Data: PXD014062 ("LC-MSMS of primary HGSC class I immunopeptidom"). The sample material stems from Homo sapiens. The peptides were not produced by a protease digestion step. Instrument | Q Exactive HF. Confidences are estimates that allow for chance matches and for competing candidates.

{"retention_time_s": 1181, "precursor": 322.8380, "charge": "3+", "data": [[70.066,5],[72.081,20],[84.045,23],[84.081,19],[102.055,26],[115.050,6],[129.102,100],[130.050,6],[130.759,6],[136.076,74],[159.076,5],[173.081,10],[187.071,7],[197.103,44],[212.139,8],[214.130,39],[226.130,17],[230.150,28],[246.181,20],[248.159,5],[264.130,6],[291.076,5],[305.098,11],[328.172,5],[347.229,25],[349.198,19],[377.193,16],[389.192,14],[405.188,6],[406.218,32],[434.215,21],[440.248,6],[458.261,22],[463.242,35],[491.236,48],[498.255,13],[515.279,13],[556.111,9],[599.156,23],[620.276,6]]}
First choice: GRYGGETKV (prob. 0.99)
Modified residues: none; Theoretical neutral mass: 965.4930 Da; Mass error: -0.9 ppm; Protein's organism: Homo sapiens; Neutral mass: 965.492 Da; Residues whose order the peaks leave open: G1-R2, K8-V9
Assignments: 72.08 is imm(V); 84.05 is imm(E-H2O); 84.08 is imm(K-NH3); 102.06 is imm(E); 115.05 is internal GG; 136.08 is imm(Y); 159.08 is internal GE-CO; 187.07 is internal GE; 197.10 is b(2)-NH3; 212.14 is internal TK-H2O; 214.13 is b(2); 230.15 is internal TK; 246.18 is y(2); 347.23 is y(3); 349.20 is a(3); 377.19 is b(3); 406.22 is a(4); 434.22 is b(4); 458.26 is y(4)-H2O; 463.24 is a(5); 491.24 is b(5); 515.28 is y(5)-H2O; 620.28 is b(6)